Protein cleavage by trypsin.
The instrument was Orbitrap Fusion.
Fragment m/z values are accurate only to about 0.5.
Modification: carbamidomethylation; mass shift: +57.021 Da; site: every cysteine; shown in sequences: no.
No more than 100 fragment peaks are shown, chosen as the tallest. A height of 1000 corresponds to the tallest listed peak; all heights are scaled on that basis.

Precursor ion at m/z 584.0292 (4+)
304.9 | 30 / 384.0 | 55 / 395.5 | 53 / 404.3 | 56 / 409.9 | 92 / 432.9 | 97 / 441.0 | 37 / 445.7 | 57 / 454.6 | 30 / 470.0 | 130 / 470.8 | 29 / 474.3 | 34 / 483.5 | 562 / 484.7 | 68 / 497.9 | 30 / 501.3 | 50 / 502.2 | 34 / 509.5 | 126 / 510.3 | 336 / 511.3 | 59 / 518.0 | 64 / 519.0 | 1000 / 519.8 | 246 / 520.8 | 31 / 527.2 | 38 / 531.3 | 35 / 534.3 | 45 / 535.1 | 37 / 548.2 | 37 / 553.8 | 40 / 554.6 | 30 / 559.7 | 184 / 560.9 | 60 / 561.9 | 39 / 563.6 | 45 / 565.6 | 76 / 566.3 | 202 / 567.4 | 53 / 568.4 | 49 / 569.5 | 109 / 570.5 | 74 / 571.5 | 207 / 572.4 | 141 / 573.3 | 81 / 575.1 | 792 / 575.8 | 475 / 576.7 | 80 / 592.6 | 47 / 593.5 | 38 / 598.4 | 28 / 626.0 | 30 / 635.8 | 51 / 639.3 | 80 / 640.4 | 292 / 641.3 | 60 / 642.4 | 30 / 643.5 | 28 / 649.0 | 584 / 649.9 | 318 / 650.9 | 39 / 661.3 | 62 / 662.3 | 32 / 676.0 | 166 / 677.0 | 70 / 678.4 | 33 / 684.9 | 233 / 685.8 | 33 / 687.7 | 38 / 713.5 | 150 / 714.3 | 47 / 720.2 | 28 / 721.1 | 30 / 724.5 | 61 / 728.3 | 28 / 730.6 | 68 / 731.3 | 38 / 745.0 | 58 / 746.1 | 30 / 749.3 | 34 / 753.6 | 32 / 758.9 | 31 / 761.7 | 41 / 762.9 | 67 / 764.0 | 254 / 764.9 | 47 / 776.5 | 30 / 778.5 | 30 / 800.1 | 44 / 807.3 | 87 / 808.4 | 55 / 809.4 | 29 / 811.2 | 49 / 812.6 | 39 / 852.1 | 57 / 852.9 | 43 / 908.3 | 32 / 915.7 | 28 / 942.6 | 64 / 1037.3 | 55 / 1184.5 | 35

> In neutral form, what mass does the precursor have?
Taking the proton mass 1.00728 off the m/z and then multiplying by 4 gives 2332.088 Da.

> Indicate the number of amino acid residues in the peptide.
It contains 21 residues.

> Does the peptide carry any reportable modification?
No, none to report.

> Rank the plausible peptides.
GSELHDPATEFIAFTNSFHGR
Estimated confidence: 0.99

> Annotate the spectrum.
519.0 y9++ or b10++ | 575.1 y10++ | 649.0 y11++ | 483.5 y8++ | 764.0 y13++ | 684.9 b13++ | 676.0 b13-H2O++ | 713.5 y12++ | 432.9 y11+++ | 409.9 y7++ | 807.3 b8 | 639.3 b6 | 808.4 b8 isotope | 1184.5 b11 | 908.3 b9

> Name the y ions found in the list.
y7, y8, y10, y11, y12 and y13.

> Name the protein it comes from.
Acetylornithine transaminase (KP509_32G040400, A0A8T2QUC5), residues 206 to 226.